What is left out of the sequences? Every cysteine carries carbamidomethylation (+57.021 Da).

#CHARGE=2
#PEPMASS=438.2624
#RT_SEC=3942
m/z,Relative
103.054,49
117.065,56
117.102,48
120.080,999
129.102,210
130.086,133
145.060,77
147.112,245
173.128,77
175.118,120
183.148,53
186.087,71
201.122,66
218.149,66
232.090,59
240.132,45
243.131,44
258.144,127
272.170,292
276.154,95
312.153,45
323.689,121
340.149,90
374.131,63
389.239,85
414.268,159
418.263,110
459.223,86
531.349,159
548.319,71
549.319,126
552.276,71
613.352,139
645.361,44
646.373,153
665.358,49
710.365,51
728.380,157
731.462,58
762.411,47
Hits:
1. SGSLISLAK: 99%
Modified residues: none; Error: -2.4 ppm; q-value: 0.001; Observed mass: 874.510 Da
Labelled peaks:
m/z 117.07: a2
m/z 129.10: y1-H2O
m/z 130.09: y1-NH3
m/z 145.06: b2
m/z 147.11: y1
m/z 201.12: y2-NH3
m/z 218.15: y2
m/z 232.09: b3
m/z 240.13: internal GSL-H2O
m/z 258.14: internal GSL
m/z 418.26: y4
m/z 531.35: y5
m/z 731.46: y7

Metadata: Digested with trypsin. How were the ions fragmented? By HCD.